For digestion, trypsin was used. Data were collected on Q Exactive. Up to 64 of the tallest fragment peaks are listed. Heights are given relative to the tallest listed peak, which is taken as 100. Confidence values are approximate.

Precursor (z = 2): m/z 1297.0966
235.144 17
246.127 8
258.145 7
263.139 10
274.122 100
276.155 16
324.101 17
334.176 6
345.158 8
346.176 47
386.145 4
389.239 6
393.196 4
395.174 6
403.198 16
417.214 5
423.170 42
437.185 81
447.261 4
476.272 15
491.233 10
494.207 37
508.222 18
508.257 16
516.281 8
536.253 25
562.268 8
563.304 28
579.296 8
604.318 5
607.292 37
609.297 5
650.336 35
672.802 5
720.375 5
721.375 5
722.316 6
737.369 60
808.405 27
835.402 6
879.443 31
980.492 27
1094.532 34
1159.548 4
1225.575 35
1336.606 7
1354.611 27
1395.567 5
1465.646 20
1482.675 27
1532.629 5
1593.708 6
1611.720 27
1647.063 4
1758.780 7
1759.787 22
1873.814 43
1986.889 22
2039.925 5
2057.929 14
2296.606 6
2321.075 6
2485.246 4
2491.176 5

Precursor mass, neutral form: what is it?
Take the m/z, subtract 1.00728, multiply what remains by 2, and you get 2592.179 Da.

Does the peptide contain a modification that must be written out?
Modified: yes (carbamidomethylation on C2).

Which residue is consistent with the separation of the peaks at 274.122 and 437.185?
That is a gap of 163.063, so it matches tyrosine (Y) (residue mass 163.063).

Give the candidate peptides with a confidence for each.
1. LC[+57.0215]YVALDFEQEMNTAASSSSLEK, very high

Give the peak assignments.
235.144 (internal YV-CO) | 246.127 (a2) | 258.145 (y2-H2O) | 263.139 (internal YV) | 274.122 (b2) | 276.155 (y2) | 324.101 (internal C[+57.0215]Y) | 334.176 (internal YVA) | 389.239 (y3) | 423.170 (internal C[+57.0215]YV) | 437.185 (b3) | 447.261 (internal YVAL) | 476.272 (y4) | 494.207 (internal C[+57.0215]YVA) | 508.257 (a4) | 536.253 (b4) | 563.304 (y5) | 579.296 (a5) | 607.292 (b5) | 650.336 (y6) | 720.375 (b6) | 737.369 (y7) | 808.405 (y8) | 835.402 (b7) | 879.443 (y9) | 980.492 (y10) | 1094.532 (y11) | 1225.575 (y12) | 1336.606 (y13-H2O) | 1354.611 (y13) | 1465.646 (y14-NH3) | 1482.675 (y14) | 1593.708 (y15-H2O) | 1611.720 (y15) | 1758.780 (y16) | 1873.814 (y17) | 1986.889 (y18) | 2039.925 (y19-H2O) | 2057.929 (y19)

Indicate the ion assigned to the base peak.
m/z 274.122 is assigned as b2, that is, the first 2 residues (LC), charge 1+.

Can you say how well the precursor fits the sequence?
Theoretical m/z = 1297.0935, thus error = +2.4 ppm.

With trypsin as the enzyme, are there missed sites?
There are none.

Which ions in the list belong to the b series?
b2, b3, b4, b5, b6 and b7.